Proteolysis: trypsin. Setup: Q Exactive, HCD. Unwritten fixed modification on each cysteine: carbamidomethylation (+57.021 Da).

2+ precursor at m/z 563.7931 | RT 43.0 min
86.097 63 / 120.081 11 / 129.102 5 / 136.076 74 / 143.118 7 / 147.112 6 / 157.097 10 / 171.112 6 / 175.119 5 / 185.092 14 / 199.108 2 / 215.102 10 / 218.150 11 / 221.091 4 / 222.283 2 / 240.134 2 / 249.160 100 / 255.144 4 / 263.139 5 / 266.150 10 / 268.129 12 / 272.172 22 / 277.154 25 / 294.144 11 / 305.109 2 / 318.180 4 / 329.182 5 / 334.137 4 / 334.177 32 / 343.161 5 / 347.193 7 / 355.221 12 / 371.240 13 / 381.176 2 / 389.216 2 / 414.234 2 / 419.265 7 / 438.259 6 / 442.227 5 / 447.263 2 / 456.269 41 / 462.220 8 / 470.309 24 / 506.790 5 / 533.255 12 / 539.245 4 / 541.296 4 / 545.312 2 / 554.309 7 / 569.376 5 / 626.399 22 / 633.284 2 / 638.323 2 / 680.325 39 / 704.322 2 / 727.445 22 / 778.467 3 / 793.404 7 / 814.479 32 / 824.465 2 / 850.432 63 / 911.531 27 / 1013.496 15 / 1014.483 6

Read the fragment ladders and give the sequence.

The neutral mass is 1125.572 Da for the 2+ precursor at m/z 563.7931.

y ladder, starting at 19.018 for water plus a proton, read from the C-terminus:
y1 147.112: +128.094 = K
y2 218.150: +71.038 = A
y3 347.193: +129.043 = E
y4 462.220: +115.027 = D
y5 533.255: +71.035 = A
y6 680.325: +147.070 = F
y7 793.404: +113.079 = L/I
y8 850.432: +57.028 = G
y9 1013.496: +163.064 = Y
From the last y ion up to MH+: 113.08 = L/I

Reading from the N-terminal end, the b series starts at a proton (1.007):
b2 277.154: +276.147 = a gap that fits L/I + Y (order open)
b3 334.177: +57.023 = G
b4 447.263: +113.086 = L/I

The peptide in the match is LYGIFADEAK, at 1125.571 Da by calculation. These steps cannot tell L from I.

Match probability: 99%
Assignments: {"y1": 147.112, "y2": 218.150, "y3": 347.193, "y4": 462.220, "y5": 533.255, "y6": 680.325, "y7": 793.404, "y8": 850.432, "y9": 1013.496, "b2": 277.154, "b3": 334.177, "b4": 447.263, "y1-H2O": 129.102, "y3-H2O": 329.182, "a2": 249.160, "a4": 419.265, "GI-CO internal": 143.118, "GI internal": 171.112, "YG internal": 221.091, "GIF internal": 318.180, "FAD internal": 334.137, "GIFA internal": 389.216, "immonium L/I": 86.097, "immonium F": 120.081, "immonium Y": 136.076}